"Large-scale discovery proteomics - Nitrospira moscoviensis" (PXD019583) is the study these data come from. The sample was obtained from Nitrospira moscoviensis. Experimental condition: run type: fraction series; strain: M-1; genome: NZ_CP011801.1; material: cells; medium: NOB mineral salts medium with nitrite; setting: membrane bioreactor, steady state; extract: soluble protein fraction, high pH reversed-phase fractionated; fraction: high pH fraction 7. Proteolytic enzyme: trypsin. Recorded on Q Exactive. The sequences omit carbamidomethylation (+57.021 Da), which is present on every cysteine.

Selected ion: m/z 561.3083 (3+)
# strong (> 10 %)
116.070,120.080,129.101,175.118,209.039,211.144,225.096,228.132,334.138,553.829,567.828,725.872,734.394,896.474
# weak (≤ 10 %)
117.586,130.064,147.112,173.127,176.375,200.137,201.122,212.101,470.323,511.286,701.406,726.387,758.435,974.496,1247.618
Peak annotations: 116.070 is y1, 511.286 is b8 2+, 567.828 is b9 2+, 734.394 is b12 2+, 725.872 is b12-NH3 2+, 334.138 is FAD internal, 120.080 is imm F
Possible identities:
1. RRKPEAPWLFADVP, 90%
PTMs: none
Theoretical neutral mass: 1680.9100 Da
Matched intensity: 54%
Backbone bonds with an ion: 4 of 13
From protein: 3-isopropylmalate dehydratase small subunit (leuD, A0A0K2GJQ3)
Residues: 192-205
Neutral mass: 1680.903 Da